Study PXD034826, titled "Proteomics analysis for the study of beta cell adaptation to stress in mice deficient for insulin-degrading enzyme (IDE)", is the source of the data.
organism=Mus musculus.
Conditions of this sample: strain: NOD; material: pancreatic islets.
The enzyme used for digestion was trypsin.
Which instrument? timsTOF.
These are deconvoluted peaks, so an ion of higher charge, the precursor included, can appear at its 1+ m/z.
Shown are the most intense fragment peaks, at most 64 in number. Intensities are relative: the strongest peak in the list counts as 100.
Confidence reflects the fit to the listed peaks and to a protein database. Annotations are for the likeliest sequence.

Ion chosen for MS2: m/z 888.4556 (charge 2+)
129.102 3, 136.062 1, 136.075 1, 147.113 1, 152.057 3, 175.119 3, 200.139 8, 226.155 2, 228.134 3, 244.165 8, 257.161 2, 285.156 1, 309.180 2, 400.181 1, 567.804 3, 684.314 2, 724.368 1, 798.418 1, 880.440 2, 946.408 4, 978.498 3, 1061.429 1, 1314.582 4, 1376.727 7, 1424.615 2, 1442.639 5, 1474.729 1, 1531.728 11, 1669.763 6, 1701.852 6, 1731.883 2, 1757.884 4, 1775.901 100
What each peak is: 136.08 [immonium Y] | 175.12 [y1] | 257.16 [a2] | 285.16 [b2] | 400.18 [b3] | 567.80 [y9 2+] | 798.42 [b6] | 978.50 [y8] | 1376.73 [y11] | 1474.73 [y12-NH3] | 1775.90 [parent]
Peptide: (cam)-NLDIERPTYTNLNR [very weak, 35%] or another sequence or form [moderate, 65%]
Measured neutral mass: 1774.897 Da